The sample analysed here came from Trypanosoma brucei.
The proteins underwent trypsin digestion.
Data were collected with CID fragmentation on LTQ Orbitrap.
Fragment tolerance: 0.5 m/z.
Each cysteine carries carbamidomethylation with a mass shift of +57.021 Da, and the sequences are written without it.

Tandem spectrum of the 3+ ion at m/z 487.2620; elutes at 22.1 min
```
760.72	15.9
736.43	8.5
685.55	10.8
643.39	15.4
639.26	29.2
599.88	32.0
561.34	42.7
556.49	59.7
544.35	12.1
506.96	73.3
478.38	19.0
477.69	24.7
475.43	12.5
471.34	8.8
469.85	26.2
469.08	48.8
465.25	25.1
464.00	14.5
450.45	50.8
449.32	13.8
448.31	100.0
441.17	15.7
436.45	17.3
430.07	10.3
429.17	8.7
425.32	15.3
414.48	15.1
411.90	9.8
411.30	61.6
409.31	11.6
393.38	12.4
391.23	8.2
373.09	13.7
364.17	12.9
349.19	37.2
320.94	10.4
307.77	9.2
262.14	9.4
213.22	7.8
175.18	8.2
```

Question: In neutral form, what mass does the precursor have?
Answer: The m/z less the proton mass (1.00728), all multiplied by 3, is 1458.764 Da.

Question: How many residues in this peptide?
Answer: Number of residues: 14.

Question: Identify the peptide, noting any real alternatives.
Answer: RPAAGADPYLVSSR
Match confidence: firm
Other contenders: n/a

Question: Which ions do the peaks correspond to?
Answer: y1 +R 175.18, y2 +S 262.14, y3 +S 349.19, y4 +V 448.31, y5 +L 561.34, y7++ +PY 411.30, y8++ +D 469.08, b7 639.26, b8 +P 736.43, b9++ +Y 450.45, b10++ +L 506.96, b11++ +V 556.49, b12++ +S 599.88, y5-NH3 544.35, b13++ or y13-H2O++ 643.39, y4 M+1 449.32

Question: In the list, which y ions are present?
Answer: y1, y2, y3, y4, y5, y7 and y8.

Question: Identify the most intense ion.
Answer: The identity of the m/z 448.31 peak is y4: the last 4 residues (VSSR), charge 1+.

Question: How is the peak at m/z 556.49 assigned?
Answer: The peak at m/z 556.49 is assigned to b11++, which represents the first 11 residues (RPAAGADPYLV), charge 2+.